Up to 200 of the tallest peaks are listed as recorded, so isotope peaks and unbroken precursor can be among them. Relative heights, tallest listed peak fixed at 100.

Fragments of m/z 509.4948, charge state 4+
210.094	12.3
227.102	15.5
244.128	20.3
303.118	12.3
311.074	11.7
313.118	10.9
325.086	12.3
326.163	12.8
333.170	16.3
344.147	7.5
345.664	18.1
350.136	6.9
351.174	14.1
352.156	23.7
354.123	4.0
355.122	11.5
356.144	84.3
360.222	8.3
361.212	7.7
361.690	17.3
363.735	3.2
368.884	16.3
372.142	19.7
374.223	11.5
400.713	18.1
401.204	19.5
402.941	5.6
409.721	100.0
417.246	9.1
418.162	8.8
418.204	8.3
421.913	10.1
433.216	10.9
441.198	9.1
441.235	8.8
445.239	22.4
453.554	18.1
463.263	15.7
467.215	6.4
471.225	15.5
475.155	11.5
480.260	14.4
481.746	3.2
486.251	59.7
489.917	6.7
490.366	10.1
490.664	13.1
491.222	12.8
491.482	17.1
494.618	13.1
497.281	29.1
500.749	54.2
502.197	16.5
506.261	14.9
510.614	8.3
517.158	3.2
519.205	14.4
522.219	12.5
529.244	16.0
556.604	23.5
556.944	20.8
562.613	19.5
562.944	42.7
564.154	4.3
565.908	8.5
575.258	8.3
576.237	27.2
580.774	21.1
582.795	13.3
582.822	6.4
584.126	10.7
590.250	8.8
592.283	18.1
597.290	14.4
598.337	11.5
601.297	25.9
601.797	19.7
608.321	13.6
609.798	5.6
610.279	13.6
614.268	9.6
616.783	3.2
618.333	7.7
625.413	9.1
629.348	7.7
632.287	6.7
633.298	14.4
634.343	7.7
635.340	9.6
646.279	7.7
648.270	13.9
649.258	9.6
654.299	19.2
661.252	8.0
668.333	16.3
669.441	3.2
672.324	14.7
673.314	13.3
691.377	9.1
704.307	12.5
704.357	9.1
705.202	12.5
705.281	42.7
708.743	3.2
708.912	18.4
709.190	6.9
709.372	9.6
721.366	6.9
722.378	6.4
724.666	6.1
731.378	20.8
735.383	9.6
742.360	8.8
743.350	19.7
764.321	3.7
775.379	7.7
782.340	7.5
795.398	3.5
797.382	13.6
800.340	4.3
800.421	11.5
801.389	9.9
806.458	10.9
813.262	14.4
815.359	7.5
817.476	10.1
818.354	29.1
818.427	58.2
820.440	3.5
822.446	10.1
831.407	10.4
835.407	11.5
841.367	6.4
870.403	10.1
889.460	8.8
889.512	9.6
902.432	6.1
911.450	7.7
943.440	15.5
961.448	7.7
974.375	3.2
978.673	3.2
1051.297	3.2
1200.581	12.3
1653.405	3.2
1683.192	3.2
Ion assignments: y3 (360.222); y4 (497.281); y5 (634.343); y6 (721.366); y7 (818.427); y7++ (409.721); y8 (889.460); y8++ (445.239); y15+++ (562.613); b3 (350.136); b5 (576.237); b6 (705.281); b7 (818.354); b16+++ (592.283); y2-NH3 (244.128); y4-NH3 (480.260); y6-NH3 (704.357); y7-H2O (800.421); y7-NH3 (801.389); y7-H2O++ (400.713); y7-NH3++ (401.204); y9-H2O++ (500.749); y11-NH3 (1200.581); b7-H2O (800.340); internal PEE (356.144); internal EYPE (519.205); internal PEEIQ (597.290); internal PSHHVN (672.324)
Possible identities:
1. GEYPEEIQAEAPSHHVNK [99%]
Chemical formula: C88H131N25O31 | Calculated monoisotopic mass: 2033.9443 Da | Error: +2.9 ppm

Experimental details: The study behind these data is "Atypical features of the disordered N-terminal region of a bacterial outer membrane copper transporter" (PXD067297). organism=Caulobacter vibrioides NA1000. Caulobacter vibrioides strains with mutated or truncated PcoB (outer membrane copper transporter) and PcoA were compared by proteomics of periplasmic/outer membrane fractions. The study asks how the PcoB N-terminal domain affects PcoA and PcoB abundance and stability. The sample: strain: NA1000; medium: PYE. Enzyme used for proteolysis: trypsin. Instrument: timsTOF Pro.